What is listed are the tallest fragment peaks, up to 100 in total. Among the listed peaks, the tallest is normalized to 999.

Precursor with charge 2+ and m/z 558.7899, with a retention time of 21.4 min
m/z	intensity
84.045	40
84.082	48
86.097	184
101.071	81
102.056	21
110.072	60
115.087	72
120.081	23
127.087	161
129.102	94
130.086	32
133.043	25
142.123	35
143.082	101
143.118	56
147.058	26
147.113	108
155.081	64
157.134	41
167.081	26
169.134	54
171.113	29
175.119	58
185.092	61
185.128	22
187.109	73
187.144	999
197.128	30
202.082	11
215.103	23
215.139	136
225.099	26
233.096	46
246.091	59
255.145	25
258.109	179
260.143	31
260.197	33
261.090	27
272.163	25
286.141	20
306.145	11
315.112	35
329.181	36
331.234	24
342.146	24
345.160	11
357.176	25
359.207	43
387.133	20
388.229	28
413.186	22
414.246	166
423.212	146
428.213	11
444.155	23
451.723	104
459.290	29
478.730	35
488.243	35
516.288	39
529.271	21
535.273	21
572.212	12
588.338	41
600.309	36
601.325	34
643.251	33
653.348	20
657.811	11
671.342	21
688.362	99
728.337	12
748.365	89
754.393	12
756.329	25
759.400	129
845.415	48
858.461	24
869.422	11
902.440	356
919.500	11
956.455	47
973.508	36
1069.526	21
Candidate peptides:
- TIGPC[+57.0215]EQALK (0.99)
Error: +0.7 ppm; Stretches of unproven order: T1-I2
Explained peaks: imm E-H2O (84.05), imm K-NH3 (84.08), imm L/I (86.10), imm Q (101.07), imm E (102.06), internal-GP-CO (127.09), y1-H2O (129.10), y1-NH3 (130.09), imm C(cam) (133.04), internal-IG-CO (143.12), y1 (147.11), internal-GP (155.08), internal-AL-CO (157.13), internal-IG (171.11), internal-AL (185.13), a2 (187.14), b2-H2O (197.13), b2 (215.14), internal-EQ (258.11), y2 (260.20), b3 (272.16), internal-GPC[+57.0215] (315.11), y3 (331.23), internal-PC[+57.0215]E (387.13), y7++ (423.21), internal-GPC[+57.0215]E (444.16), y8++ (451.72), y4 (459.29), y5 (588.34), y6 (748.37), y7 (845.42), y8 (902.44)

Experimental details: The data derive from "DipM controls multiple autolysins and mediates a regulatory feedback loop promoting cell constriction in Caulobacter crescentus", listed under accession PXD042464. Sample from Caulobacter vibrioides. Sample conditions: strain: NA1000 derivative; material: cells; extract: anti-FLAG co-immunoprecipitation after formaldehyde crosslinking. Protein cleavage by trypsin. Spectra were recorded on Q Exactive Plus using HCD fragmentation.